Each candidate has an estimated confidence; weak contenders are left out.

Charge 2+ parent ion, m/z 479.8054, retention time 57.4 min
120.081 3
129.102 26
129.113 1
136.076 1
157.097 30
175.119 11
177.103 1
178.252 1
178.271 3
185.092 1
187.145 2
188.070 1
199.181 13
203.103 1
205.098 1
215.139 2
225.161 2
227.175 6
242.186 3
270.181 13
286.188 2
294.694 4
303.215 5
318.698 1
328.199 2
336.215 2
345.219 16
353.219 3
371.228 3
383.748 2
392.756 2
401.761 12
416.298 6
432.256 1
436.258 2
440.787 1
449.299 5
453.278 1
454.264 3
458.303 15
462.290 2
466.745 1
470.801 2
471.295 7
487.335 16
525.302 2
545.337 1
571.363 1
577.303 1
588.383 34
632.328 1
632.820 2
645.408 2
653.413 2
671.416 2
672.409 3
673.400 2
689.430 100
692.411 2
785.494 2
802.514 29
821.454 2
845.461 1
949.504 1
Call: [+43.0058]-LITTALKR (80%)
Measured neutral mass: 957.596 Da
Peak annotations:
175.119: y1
303.215: y2
416.298: y3
487.335: y4
588.383: y5
294.694: y5^2
689.430: y6
345.219: y6^2
802.514: y7
401.761: y7^2
157.097: b1
270.181: b2
371.228: b3
286.188: y2-NH3
671.416: y6-H2O
672.409: y6-NH3
336.215: y6-H2O^2
785.494: y7-NH3
353.219: b3-H2O
454.264: b4-H2O
525.302: b5-H2O
383.748: b7-H2O^2
129.102: a1
242.186: a2
470.801: parent-H2O^2
471.295: parent-NH3^2
185.092: internal TT-H2O
187.145: internal IT-CO
203.103: internal TT
215.139: internal IT
129.113: imm. R

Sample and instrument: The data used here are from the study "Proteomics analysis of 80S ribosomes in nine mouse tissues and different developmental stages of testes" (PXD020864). The sample comes from Mus musculus. Digestion: trypsin. Peptides were fragmented with HCD and the spectra were recorded on Orbitrap Fusion Lumos.